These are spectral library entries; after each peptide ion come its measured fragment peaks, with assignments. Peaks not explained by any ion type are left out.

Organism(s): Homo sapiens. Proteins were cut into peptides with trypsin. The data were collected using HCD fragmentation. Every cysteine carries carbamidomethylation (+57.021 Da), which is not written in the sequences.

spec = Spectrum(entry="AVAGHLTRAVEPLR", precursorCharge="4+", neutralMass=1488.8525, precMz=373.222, peaks={110.072: (30, "imm H"), 129.066: (2, "int. AG"), 143.118: (68, "a2"), 158.093: (3, "y1-NH3"), 167.093: (6, "int. GH-CO"), 171.113: (13, "b2"), 175.119: (24, "y1"), 193.132: (2, "y3^2+"), 195.088: (14, "int. GH"), 223.156: (4, "int. HL-CO"), 251.150: (5, "int. HL"), 266.125: (22, "int. AGH"), 308.171: (3, "int. GHL"), 368.227: (6, "y3-NH3"), 371.240: (2, "int. LTR"), 379.208: (3, "int. AGHL"), 385.256: (32, "y3"), 397.904: (76, "y10^3+"), 403.735: (4, "b8^2+"), 416.911: (28, "y11^3+"), 420.756: (3, "y7^2+"), 440.590: (49, "y12^3+"), 462.276: (2, "y8-H2O^2+"), 471.280: (44, "y8^2+"), 473.613: (7, "y13^3+"), 496.286: (3, "y4-H2O"), 514.298: (11, "y4"), 518.815: (4, "y9-H2O^2+"), 519.317: (4, "y9-H2O^2+ 13C"), 527.823: (100, "y9^2+"), 596.353: (17, "y10^2+"), 613.369: (4, "y5"), 624.863: (35, "y11^2+"), 660.382: (19, "y12^2+"), 684.405: (9, "y6"), 924.529: (3, "y8-NH3")})
Assignment confidence: confident, 99%

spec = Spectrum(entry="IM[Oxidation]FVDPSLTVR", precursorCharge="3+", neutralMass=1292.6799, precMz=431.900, peaks={120.081: (10, "imm F"), 157.097: (5, "int. PS-CO"), 158.092: (4, "y1-NH3"), 167.082: (4, "int. PS-H2O"), 173.128: (5, "int. SL-CO"), 175.119: (24, "y1"), 185.092: (5, "int. PS"), 197.129: (7, "b2-CH4SO"), 201.124: (5, "int. SL"), 213.087: (2, "int. DP"), 219.149: (20, "int. FV-CO"), 247.144: (8, "int. FV"), 257.161: (4, "y2-NH3"), 261.127: (39, "b2"), 267.116: (7, "int. M[Oxidation]F-CO"), 274.187: (17, "y2"), 295.111: (8, "int. M[Oxidation]F"), 336.706: (4, "y6^2+"), 344.198: (2, "b3-CH4SO"), 358.209: (2, "y3-NH3"), 362.171: (8, "int. FVD"), 375.235: (100, "y3"), 394.180: (11, "int. M[Oxidation]FV"), 408.195: (18, "b3"), 470.308: (8, "y4-H2O"), 479.269: (8, "a4"), 488.319: (83, "y4"), 507.264: (17, "b4"), 509.205: (8, "int. M[Oxidation]FVD"), 557.342: (11, "y5-H2O"), 558.294: (4, "b5-CH4SO"), 575.352: (32, "y5"), 604.278: (2, "b5-H2O"), 622.291: (47, "b5"), 654.393: (30, "y6-H2O"), 672.404: (9, "y6"), 769.420: (18, "y7-H2O"), 788.363: (11, "b7-H2O"), 806.376: (7, "b7"), 868.496: (2, "y8-H2O")})
Assignment confidence: confident, 99%

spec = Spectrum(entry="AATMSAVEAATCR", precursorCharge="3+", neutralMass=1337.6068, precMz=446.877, peaks={102.055: (37, "imm E"), 104.053: (9, "imm M"), 115.087: (42, "a2"), 143.082: (28, "b2"), 175.119: (42, "y1"), 226.119: (15, "b3-H2O"), 244.129: (18, "b3"), 318.124: (19, "y2-NH3"), 335.148: (28, "y2"), 419.170: (9, "y3-NH3"), 436.197: (73, "y3"), 444.190: (12, "b5-H2O"), 489.222: (13, "y4-H2O"), 507.235: (89, "y4"), 515.229: (25, "b6-H2O"), 533.240: (9, "b6"), 560.263: (12, "y5-H2O"), 578.271: (100, "y5"), 614.298: (11, "b7-H2O"), 689.305: (24, "y6-H2O"), 707.313: (64, "y6"), 806.383: (11, "y7"), 964.453: (19, "y9")})
Assignment confidence: confident, 99%

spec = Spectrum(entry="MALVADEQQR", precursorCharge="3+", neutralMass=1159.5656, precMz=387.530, peaks={112.087: (5, "imm R-NH3"), 157.133: (13, "int. AL-CO"), 158.091: (12, "y1-NH3"), 171.113: (5, "int. VA"), 175.090: (38, "a2"), 175.119: (52, "y1"), 185.128: (13, "int. AL"), 185.164: (30, "int. LV-CO"), 187.071: (15, "int. AD"), 203.084: (82, "b2"), 213.160: (11, "int. LV"), 217.082: (6, "int. DE-CO"), 245.076: (11, "int. DE"), 284.196: (17, "int. ALV"), 285.166: (6, "y2-H2O"), 286.150: (40, "y2-NH3"), 303.177: (61, "y2"), 316.168: (100, "b3"), 355.233: (7, "int. ALVA"), 413.222: (16, "y3-H2O"), 414.209: (41, "y3-NH3"), 415.235: (12, "b4"), 431.236: (58, "y3"), 542.267: (32, "y4-H2O"), 560.278: (29, "y4"), 675.303: (14, "y5"), 746.342: (8, "y6")})
Assignment confidence: probable, 90%